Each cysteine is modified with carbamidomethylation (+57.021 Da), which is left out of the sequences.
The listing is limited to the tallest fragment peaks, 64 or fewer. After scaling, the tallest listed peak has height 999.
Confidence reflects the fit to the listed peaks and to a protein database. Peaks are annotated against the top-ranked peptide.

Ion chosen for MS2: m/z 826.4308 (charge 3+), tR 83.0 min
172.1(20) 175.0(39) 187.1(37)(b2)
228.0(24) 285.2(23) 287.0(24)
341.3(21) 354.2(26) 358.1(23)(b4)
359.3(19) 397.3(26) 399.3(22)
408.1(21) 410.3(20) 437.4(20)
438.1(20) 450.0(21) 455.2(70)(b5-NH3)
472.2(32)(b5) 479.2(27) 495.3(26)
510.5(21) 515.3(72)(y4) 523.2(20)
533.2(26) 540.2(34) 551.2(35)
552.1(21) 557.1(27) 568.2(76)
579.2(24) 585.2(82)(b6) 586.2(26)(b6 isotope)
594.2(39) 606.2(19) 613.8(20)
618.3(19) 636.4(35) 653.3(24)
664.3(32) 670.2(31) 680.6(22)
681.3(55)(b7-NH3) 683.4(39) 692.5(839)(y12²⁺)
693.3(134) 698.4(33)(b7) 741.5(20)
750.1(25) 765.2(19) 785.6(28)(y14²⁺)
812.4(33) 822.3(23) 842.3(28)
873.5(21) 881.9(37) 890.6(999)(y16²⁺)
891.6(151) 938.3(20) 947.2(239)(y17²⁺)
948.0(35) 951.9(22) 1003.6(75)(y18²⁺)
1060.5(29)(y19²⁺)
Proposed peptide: DANGNLLPIADPESAQQLDALRR
How sure: near certain, 99%
Error: +1.4 ppm
Explained intensity: 63%
Bond coverage: 8 of 22
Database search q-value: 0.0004
From protein: 3-isopropylmalate dehydratase large subunit (leuC, A0A147J2F6)
Location: 75-97

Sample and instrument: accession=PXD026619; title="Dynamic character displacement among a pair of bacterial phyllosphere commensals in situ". Species in the dataset: Rhizobium sp. Leaf68 and Sphingomonas sp. Leaf257. The proteins were cleaved with trypsin. The instrument in this experiment was Orbitrap Fusion; ions were fragmented by HCD. MS2 resolution: low (0.5 m/z tolerance).